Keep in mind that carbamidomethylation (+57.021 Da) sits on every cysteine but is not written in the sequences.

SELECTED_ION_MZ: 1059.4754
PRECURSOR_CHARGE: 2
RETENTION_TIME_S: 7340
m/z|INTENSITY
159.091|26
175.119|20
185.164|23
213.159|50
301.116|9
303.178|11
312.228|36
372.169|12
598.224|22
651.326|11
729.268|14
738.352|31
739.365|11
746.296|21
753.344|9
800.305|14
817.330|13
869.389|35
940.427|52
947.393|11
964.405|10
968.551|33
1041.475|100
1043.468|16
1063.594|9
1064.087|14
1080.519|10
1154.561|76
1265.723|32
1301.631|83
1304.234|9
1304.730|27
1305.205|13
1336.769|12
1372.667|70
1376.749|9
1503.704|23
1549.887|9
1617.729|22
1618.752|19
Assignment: AGWGENMAFLTAMSNSFGAR, confident
Elemental formula: C92H136N26O28S2
Calculated monoisotopic mass: 2116.9459 Da
Precursor mass error: -4.5 ppm
Explained intensity: 66%
Bond coverage: 13 of 19
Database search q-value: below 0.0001
Order not shown by the fragments: A1-G4, N15-F17, G18-A19
Annotation: 159.091: immonium W, 175.119: y(1), 301.116: internal GEN, 303.178: y(3), 372.169: b(4), 598.224: b(6)-NH3, 651.326: y(6), 729.268: b(7)-NH3, 738.352: y(7), 746.296: b(7), 800.305: b(8)-NH3, 817.330: b(8), 869.389: y(8), 940.427: y(9), 964.405: b(9), 1041.475: y(10), 1154.561: y(11), 1301.631: y(12), 1372.667: y(13), 1503.704: y(14), 1617.729: y(15)

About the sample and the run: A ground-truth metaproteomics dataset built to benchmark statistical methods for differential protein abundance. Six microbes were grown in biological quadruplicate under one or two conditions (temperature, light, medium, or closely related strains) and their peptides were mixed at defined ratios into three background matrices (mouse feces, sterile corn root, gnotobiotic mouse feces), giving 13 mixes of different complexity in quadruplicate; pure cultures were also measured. Digestion was done with trypsin. The instrument in this experiment was Orbitrap Exploris 480; ions were fragmented by HCD.